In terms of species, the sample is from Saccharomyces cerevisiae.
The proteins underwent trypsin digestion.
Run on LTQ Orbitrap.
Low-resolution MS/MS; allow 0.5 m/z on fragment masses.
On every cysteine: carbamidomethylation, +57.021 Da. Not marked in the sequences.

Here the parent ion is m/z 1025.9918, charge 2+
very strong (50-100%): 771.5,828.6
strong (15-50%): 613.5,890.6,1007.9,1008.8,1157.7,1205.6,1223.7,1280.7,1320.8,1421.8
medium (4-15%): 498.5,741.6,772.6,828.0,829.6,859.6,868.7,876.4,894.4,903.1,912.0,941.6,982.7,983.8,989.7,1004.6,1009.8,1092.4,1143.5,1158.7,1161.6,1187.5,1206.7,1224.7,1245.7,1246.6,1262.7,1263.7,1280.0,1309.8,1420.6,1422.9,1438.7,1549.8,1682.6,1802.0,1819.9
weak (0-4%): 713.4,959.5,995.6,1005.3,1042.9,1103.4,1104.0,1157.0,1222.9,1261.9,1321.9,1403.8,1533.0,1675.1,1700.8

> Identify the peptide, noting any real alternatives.
VESWQTYDTISQDFLGR(+6)
Chance of being right: 99%

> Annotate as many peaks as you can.
498.5 y(4), 613.5 y(5), 741.6 y(6), 828.6 y(7), 941.6 y(8), 1157.7 y(10), 1320.8 y(11), 1421.8 y(12), 1549.8 y(13), 868.7 y(14)^2+, 912.0 y(15)^2+, 1223.7 b(10), 1438.7 b(12), 1700.8 b(14), 1403.8 y(12)-H2O, 903.1 y(15)-H2O^2+, 713.4 b(6)-H2O, 1205.6 b(10)-H2O, 829.6 y(7) 13C, 1158.7 y(10) 13C, 1224.7 b(10) 13C, 1321.9 y(11) 13C, 1422.9 y(12) 13C